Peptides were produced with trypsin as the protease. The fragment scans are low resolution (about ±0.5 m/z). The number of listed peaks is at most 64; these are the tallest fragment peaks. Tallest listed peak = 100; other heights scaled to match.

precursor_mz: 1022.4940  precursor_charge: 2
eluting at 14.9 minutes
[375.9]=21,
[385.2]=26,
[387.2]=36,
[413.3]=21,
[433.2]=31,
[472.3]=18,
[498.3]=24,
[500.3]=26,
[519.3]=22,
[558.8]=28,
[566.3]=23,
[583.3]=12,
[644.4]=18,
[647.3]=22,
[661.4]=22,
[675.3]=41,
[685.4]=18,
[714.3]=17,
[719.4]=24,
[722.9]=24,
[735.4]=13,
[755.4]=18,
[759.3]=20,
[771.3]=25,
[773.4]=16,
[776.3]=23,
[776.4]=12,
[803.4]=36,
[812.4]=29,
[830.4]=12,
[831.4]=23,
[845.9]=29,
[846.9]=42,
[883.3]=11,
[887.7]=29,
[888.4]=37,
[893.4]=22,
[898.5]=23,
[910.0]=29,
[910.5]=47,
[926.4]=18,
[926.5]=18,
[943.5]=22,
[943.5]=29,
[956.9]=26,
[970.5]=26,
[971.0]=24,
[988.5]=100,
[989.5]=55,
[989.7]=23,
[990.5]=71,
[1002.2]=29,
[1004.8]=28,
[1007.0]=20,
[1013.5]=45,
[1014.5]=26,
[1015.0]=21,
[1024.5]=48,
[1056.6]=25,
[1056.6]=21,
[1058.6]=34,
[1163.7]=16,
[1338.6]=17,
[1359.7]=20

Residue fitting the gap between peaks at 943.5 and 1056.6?
The residue mass of leucine or isoleucine (L/I) is 113.1, which matches the gap of 113.1.

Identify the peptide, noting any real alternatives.
LIEGDTGSGIIPDEQERQS
Assignment confidence: 99%

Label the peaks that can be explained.
519.3  y4+
647.3  y5+
776.3  y6+
988.5  y8+
413.3  b4+
773.4  b8+
830.4  b9+
943.5  b10+
1056.6  b11+
755.4  b8-H2O+
812.4  b9-H2O+
385.2  a4+
500.3  a5+
759.3  y6-NH3+ or y14++
1013.5  p-H2O++
989.5  y8+ 13C

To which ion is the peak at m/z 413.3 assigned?
The peak at m/z 413.3 belongs to b4+, i.e. the first 4 residues (LIEG), charge 1+.